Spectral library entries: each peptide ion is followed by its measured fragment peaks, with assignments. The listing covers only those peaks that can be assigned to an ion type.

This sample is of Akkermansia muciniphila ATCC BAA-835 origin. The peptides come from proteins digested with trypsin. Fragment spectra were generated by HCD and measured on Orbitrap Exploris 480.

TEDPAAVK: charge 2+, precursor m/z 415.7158
m=102.0553;h=65 imm E|m=129.1021;h=999 y1-H2O|m=130.0866;h=97 y1-NH3|m=147.1126;h=200 y1|m=203.1027;h=447 a2|m=231.0969;h=162 b2|m=485.3083;h=501 y5|m=600.3332;h=332 y6|
m=729.3813;h=134 y7
Probability: 99%

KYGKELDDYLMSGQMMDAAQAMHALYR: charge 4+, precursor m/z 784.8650
m=101.0709;h=252 imm Q|m=104.0528;h=466 imm M|m=136.0756;h=538 imm Y|m=175.1189;h=277 y1|m=186.0876;h=180 internal GQ|m=186.1233;h=213 internal GK|m=273.1198;h=236 internal SGQ|m=338.1823;h=195 y2|
m=404.1602;h=204 internal MSGQ|m=451.2655;h=221 y3|m=522.3047;h=379 y4|m=556.7684;h=282 b9^2|m=566.2915;h=229 y10^2|m=613.3090;h=357 b10^2|m=623.8036;h=349 y11^2|m=659.3638;h=553 y5|
m=678.8258;h=159 b11^2|m=689.3239;h=642 y12^2|m=754.8446;h=630 y13^2|m=790.4039;h=437 y6|m=810.3633;h=199 y14-NH3^2|m=834.4415;h=193 b7|m=847.3856;h=630 y15^2|m=861.4395;h=594 y7|
m=882.3886;h=185 y16-NH3^2|m=890.9039;h=999 y16^2|m=949.4648;h=301 b8|m=956.4208;h=658 y17^2|m=989.4999;h=500 y8|m=1060.5360;h=450 y9|m=1112.5295;h=471 b9|m=1131.5729;h=310 y10|
m=1225.6091;h=437 b10|m=1246.5977;h=382 y11|m=1377.6368;h=222 y12
Probability: 99%

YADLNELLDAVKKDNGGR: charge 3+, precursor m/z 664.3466
m=136.0755;h=999 imm Y|m=175.1187;h=115 y1|m=207.1127;h=408 a2|m=216.0978;h=43 internal NE-CO|m=235.1074;h=187 b2|m=244.0926;h=42 internal NE|m=300.1541;h=45 internal ADL|m=350.1342;h=268 b3|
m=357.1767;h=92 internal LNE|m=403.2050;h=102 y4|m=472.2016;h=45 internal DLNE|m=472.7657;h=57 y9^2|m=518.2301;h=64 y5|m=530.2805;h=68 y10^2|m=586.8211;h=120 y11^2|m=643.3656;h=163 y12^2|
m=646.3257;h=125 y6|m=707.8837;h=155 y13^2|m=756.3943;h=63 y14-NH3^2|m=764.9070;h=390 y14^2|m=774.4236;h=117 y7|m=821.4500;h=167 y15^2|m=870.4541;h=83 y16-NH3^2|m=873.4907;h=74 y8|
m=878.9636;h=512 y16^2|m=914.4825;h=287 y17^2|m=944.5289;h=84 y9|m=1059.5515;h=119 y10|m=1172.6379;h=97 y11
Probability: 99%